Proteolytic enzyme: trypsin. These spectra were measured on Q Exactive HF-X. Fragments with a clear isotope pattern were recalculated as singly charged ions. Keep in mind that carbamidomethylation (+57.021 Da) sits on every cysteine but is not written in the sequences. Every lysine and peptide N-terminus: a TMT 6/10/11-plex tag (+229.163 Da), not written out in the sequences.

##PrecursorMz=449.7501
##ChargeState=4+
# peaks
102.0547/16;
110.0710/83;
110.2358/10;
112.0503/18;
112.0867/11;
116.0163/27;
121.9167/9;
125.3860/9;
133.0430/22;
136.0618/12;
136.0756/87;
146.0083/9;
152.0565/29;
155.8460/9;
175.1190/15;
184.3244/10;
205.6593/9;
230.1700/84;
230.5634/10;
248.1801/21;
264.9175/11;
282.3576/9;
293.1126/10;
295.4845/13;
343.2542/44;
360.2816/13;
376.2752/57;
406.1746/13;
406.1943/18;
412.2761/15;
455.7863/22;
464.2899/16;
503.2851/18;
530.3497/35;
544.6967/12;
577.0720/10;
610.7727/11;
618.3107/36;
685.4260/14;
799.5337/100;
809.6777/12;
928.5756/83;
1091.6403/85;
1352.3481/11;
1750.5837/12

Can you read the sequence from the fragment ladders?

With m/z 449.7501 and charge 4+, the precursor has a neutral mass of 1794.971 Da.

Here is the y series, read from the C-terminus and starting from water plus a proton (19.018):
y1 376.2752: +357.2574 = K(+229.16)
y3 530.3497: +154.0745 = maybe G + P; order not shown
y5 799.5337: +269.1840 = maybe L/I + R; order not shown
y6 928.5756: +129.0419 = E
y7 1091.6403: +163.0647 = Y
Last y -> MH+ (whole peptide): 704.34 = a gap, left open

b series read N-terminus first; origin at a proton (1.007):
b1 343.2542: +342.2469 = L/I with the terminal +229.16
b2 503.2851: +160.0309 = C(+57.02)
b3 618.3107: +115.0256 = D

The complement of y 1091.6403 lies 87.03 from b 618.3107: S

From these steps alone: LCDSYE[gap 269.1840][gap 154.0745]K. I and L are not distinguished.

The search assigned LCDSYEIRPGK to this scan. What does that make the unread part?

IR accounts for the 269.1840 gap (calc. 269.185).
PG accounts for the 154.0745 gap (calc. 154.074).
The peptide's calculated mass is 1794.970 Da.

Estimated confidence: confident, 99%
Matched peaks: 376.28 y1, 530.35 y3, 799.53 y5, 928.58 y6, 1091.64 y7, 343.25 b1, 503.29 b2, 618.31 b3, 455.79 y6-H2O++, 293.11 int YE, 406.19 int YEI, 102.05 imm(E), 112.09 imm(R-NH3), 133.04 imm(C(cam)), 136.08 imm(Y), 230.17 cleaved tag